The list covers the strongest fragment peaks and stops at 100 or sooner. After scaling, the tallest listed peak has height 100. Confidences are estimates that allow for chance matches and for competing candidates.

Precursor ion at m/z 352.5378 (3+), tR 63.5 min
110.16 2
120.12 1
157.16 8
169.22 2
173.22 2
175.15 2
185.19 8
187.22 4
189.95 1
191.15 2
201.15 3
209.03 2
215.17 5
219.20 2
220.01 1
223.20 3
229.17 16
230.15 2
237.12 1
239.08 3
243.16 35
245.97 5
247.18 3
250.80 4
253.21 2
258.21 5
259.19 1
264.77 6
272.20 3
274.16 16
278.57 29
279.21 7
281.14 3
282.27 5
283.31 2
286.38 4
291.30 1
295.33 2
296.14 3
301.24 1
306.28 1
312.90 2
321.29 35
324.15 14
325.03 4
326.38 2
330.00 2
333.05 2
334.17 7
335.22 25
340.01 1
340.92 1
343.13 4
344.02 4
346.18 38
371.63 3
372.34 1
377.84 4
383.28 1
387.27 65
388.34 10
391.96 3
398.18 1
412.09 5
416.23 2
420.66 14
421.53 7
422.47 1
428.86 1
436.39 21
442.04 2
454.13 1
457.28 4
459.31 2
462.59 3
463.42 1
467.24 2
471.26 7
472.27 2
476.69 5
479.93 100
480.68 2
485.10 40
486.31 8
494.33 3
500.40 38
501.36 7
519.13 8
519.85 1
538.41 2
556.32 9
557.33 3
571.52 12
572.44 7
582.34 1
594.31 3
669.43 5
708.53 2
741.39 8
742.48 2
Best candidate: PSYHALIVR
Match confidence: 99%
Next best: none found
Mods: none
Elemental formula: C49H78N14O12
Calculated monoisotopic mass: 1054.5924 Da
Error: -0.8 ppm
Explained intensity: 55%
Bond coverage: 7 of 8
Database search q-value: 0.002
Source protein: D-3-phosphoglycerate dehydrogenase (serA, A0A0H3KDB7)
Residues: 44-52
Observed mass: 1054.592 Da
Termini: one end was not made by the enzyme
Order taken from the database: V8-R9
Peaks accounted for:
  110.16 imm(H)
  185.19 b2
  243.16 b4++
  274.16 y2
  278.57 b5++
  335.22 b6++
  387.27 y3
  388.34 y3 isotope
  436.39 y7++
  479.93 y8++
  485.10 b4
  500.40 y4
  501.36 y4 isotope
  556.32 b5
  557.33 b5 isotope
  571.52 y5
  669.43 b6
  708.53 y6

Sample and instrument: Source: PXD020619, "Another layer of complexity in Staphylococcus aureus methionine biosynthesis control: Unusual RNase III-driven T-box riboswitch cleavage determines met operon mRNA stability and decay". Taxon: Staphylococcus aureus subsp. aureus str. Newman. Recorded for this sample: strain: Newman; material: cells; medium: chemically defined medium without methionine; treatment: methionine addition after methionine deprivation; dose: 10 mM methionine; time: 240 min after methionine addition; method: Orbitrap Elite, label-free. Enzyme used for proteolysis: trypsin. Fragmentation used: CID. Fragments were measured at unit resolution, so match them within 0.5 m/z.